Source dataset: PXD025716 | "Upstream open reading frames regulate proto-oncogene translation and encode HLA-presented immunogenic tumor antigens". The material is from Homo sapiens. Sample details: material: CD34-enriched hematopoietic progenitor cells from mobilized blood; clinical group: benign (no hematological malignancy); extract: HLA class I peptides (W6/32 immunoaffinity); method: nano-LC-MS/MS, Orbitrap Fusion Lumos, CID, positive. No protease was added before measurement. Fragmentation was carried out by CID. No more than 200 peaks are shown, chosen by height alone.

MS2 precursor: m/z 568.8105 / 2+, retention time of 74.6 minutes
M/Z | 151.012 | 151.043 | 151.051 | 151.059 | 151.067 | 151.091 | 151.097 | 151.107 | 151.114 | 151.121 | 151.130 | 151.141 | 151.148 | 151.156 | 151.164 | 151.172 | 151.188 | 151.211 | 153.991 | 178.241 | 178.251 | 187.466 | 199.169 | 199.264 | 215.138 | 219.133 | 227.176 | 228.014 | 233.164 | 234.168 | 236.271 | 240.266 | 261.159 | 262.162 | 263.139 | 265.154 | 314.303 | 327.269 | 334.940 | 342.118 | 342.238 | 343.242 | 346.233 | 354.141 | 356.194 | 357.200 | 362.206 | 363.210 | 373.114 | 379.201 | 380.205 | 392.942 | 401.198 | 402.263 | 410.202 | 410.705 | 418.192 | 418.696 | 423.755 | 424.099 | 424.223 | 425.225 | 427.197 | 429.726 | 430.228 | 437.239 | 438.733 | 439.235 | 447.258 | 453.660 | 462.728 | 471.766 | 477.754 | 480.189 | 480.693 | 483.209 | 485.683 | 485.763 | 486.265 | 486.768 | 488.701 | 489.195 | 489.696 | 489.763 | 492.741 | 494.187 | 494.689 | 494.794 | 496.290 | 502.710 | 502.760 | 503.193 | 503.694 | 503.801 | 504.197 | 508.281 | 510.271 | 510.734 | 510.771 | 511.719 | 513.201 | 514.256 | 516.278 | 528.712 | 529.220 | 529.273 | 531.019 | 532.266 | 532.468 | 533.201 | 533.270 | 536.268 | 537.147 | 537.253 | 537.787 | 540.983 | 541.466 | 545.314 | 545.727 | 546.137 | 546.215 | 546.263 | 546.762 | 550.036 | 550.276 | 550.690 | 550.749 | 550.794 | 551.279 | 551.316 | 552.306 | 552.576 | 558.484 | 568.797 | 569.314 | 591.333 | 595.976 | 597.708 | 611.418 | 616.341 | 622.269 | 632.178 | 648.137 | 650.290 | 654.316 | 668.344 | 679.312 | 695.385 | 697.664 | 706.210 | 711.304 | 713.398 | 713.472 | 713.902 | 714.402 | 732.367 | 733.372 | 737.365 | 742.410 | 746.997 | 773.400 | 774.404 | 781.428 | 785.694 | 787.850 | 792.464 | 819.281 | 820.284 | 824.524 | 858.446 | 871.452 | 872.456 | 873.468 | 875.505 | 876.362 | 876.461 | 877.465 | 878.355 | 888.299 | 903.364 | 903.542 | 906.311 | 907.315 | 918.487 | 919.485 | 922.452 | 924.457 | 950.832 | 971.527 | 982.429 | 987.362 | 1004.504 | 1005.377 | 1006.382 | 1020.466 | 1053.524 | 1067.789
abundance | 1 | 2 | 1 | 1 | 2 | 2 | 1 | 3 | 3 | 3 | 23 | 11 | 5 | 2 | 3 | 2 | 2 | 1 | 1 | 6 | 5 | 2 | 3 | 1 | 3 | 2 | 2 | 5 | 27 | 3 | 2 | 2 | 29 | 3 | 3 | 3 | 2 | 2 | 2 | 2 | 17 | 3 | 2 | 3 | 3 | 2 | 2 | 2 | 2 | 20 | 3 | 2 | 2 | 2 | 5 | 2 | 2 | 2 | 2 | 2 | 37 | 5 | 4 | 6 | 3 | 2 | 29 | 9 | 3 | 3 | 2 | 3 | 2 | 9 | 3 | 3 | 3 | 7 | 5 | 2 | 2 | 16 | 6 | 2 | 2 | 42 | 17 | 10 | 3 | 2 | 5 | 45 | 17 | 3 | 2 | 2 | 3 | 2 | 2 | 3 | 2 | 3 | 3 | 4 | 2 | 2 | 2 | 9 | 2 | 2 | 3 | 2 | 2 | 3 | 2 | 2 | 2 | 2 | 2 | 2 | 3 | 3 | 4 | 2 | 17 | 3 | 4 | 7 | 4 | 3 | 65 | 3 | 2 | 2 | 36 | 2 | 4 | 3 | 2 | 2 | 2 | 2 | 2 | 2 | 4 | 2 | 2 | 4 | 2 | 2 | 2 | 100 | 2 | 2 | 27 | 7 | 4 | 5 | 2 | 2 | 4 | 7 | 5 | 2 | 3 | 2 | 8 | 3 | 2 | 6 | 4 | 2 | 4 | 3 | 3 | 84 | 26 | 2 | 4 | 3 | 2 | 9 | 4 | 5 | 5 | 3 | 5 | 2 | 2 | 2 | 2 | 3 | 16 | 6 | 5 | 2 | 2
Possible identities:
1. FLYPFLHTV - firm, 99%
Modified residues: none | Chemical formula: C59H81N11O12 | Calculated mass: 1135.6066 Da | Matched intensity: 35% | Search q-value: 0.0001
Fragment annotation:
| m/z | ion |
|---|---|
| 219.133 | y2 |
| 356.194 | y3 |
| 616.341 | y5 |
| 713.398 | y6 |
| 876.461 | y7 |
| 438.733 | y7²⁺ |
| 261.159 | b2 |
| 424.223 | b3 |
| 668.344 | b5 |
| 781.428 | b6 |
| 918.487 | b7 |
| 510.271 | b8²⁺ |
| 695.385 | y6-H2O |
| 858.446 | y7-H2O |
| 429.726 | y7-H2O²⁺ |
| 971.527 | y8-H2O |
| 233.164 | a2 |
| 234.168 | a2+i |
| 262.162 | b2+i |
| 425.225 | b3+i |
| 430.228 | y7-H2O²⁺+i |
| 439.235 | y7²⁺+i |
| 510.771 | b8²⁺+i |
| 714.402 | y6+i |
| 877.465 | y7+i |
| 919.485 | b7+i |